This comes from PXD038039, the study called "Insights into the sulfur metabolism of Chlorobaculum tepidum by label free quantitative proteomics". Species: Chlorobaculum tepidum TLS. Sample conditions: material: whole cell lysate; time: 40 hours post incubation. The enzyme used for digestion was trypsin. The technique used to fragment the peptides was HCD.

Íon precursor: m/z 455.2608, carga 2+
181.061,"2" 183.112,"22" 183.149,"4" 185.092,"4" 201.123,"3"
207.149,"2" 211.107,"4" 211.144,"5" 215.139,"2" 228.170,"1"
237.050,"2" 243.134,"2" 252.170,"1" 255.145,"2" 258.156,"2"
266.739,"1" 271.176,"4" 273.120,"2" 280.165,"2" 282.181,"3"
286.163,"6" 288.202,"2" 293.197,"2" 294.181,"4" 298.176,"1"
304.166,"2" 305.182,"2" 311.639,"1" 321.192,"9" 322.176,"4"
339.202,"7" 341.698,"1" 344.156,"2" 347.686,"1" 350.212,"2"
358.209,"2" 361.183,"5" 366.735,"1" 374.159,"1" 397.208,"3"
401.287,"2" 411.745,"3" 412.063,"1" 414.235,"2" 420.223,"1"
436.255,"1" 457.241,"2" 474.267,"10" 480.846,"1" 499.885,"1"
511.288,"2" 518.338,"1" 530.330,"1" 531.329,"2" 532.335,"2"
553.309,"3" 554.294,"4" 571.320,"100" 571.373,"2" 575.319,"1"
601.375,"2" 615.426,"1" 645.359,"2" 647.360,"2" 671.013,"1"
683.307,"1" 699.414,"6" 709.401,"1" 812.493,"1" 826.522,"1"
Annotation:
ion	m/z
y3	361.183
y4	474.267
y5	571.320
y5(2+)	286.163
y6	699.414
y6(2+)	350.212
y7	812.493
b2	211.107
b3	339.202
b4	436.255
y2-NH3	273.120
y3-NH3	344.156
y4-NH3	457.241
y5-H2O	553.309
y5-NH3	554.294
y6-NH3(2+)	341.698
b3-H2O	321.192
b3-NH3	322.176
b5-H2O	531.329
a2	183.112
internal-PL-CO	183.149
internal-PL	211.144
internal-PLA	282.181
internal-PLAD	397.208
Leading candidate: N(-nh3)LKPLADR - probable
PTMs: ammonia loss on N1
Elemental formula: C40H68N12O12
Matched intensity: 72%
Source protein: Co-chaperonin GroES (groES, Q8KF03)
Residues: 2-9